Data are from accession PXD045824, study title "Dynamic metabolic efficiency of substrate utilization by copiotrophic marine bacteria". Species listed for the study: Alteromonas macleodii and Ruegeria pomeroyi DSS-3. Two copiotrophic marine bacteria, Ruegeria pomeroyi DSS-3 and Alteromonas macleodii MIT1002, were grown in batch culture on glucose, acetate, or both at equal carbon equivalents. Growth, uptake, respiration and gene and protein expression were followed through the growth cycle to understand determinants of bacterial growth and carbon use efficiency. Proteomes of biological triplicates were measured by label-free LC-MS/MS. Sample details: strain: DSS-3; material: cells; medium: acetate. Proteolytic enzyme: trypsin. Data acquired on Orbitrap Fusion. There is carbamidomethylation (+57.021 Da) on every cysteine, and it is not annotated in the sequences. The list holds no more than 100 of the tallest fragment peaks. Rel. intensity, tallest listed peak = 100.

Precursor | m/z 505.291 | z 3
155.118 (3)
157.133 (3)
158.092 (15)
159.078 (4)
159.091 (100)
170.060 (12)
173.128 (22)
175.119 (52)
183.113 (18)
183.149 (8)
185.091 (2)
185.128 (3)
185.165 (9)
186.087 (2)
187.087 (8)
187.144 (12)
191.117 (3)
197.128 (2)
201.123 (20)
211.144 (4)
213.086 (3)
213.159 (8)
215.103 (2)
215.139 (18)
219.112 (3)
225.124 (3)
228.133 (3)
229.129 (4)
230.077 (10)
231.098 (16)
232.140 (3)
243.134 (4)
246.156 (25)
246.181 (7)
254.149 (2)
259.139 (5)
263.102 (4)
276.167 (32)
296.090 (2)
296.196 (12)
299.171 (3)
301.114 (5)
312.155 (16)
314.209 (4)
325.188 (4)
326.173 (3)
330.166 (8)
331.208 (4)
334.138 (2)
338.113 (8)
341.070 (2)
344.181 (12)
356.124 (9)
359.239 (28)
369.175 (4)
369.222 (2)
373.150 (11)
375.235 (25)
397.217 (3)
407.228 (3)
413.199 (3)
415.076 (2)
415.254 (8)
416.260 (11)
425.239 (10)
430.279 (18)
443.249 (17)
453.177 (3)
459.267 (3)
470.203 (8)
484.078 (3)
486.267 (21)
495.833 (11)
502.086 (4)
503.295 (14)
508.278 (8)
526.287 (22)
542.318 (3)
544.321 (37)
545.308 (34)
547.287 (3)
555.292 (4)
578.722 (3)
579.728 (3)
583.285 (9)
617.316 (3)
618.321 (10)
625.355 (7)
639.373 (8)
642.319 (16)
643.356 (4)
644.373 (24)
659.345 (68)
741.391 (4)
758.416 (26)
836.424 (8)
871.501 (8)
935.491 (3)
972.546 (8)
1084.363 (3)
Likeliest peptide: VTEIVTLVDNAIAR
Conf.: secure
Calculated monoisotopic mass: 1512.8512 Da
Share of listed intensity explained: 53%
Bonds covered: 12 of 13
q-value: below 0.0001
Observed mass: 1512.851 Da
Order not shown by the fragments: V1-T2
What each peak is: 157.133 internal-AI-CO, 158.092 y1-NH3+, 173.128 a2+, 175.119 y1+, 183.113 b2-H2O+, 185.128 internal-AI, 185.165 internal-IV-CO, 186.087 internal-NA, 187.144 internal-TL-CO, 197.128 internal-TL-H2O, 201.123 b2+, 213.086 internal-TE-H2O, 213.159 internal-IV, 215.103 internal-VD, 215.139 internal-TL, 225.124 internal-EI-H2O, 229.129 y2-NH3+, 230.077 internal-DN, 231.098 internal-TE, 243.134 internal-EI, 246.156 y2+, 296.196 internal-IVT-H2O, 299.171 internal-NAI, 301.114 internal-DNA, 312.155 b3-H2O+, 314.209 internal-IVT, 326.173 internal-TEI-H2O, 330.166 b3+, 344.181 internal-TEI, 359.239 y3+, 415.254 a4+, 425.239 b4-H2O+, 430.279 y4+, 443.249 b4+, 542.318 b5+, 544.321 y5+, 625.355 b6-H2O+, 642.319 y6-NH3+, 659.345 y6+, 741.391 y7-NH3+, 758.416 y7+, 871.501 y8+, 972.546 y9+